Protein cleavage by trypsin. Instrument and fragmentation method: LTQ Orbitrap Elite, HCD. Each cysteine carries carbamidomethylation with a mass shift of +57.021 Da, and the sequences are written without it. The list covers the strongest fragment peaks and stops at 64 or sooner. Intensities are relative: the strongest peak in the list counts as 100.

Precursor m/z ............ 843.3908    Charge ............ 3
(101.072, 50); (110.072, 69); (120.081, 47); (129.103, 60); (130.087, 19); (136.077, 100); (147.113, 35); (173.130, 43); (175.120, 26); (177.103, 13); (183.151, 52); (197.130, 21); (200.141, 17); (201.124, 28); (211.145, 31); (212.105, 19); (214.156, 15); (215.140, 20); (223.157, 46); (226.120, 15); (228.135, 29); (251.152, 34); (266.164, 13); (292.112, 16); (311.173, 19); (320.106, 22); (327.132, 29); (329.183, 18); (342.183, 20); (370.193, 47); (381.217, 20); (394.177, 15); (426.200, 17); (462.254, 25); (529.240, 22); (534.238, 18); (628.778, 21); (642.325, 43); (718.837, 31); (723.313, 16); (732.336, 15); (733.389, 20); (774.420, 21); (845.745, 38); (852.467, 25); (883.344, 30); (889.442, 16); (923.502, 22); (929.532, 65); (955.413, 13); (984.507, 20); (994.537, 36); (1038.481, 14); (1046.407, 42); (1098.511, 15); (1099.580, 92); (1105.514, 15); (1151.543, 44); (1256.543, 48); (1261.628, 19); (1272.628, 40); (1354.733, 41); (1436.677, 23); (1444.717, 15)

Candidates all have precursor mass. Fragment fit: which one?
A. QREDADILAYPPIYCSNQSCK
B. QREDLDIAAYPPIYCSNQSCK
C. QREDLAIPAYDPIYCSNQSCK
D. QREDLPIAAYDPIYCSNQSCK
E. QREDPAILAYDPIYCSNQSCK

D: QREDLPIAAYDPIYCSNQSCK.

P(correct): 99%
Ion assignments:
147.113,y1
394.177,y3
723.313,y6
883.344,y7
1046.407,y8
1256.543,y10
628.778,y10(2+)
529.240,b4
642.325,b5
370.193,b6(2+)
852.467,b7
923.502,b8
462.254,b8(2+)
994.537,b9
1272.628,b11
129.103,y1-18
130.087,y1-17
101.072,a1
534.238,int(PIYC)
136.077,immonium Y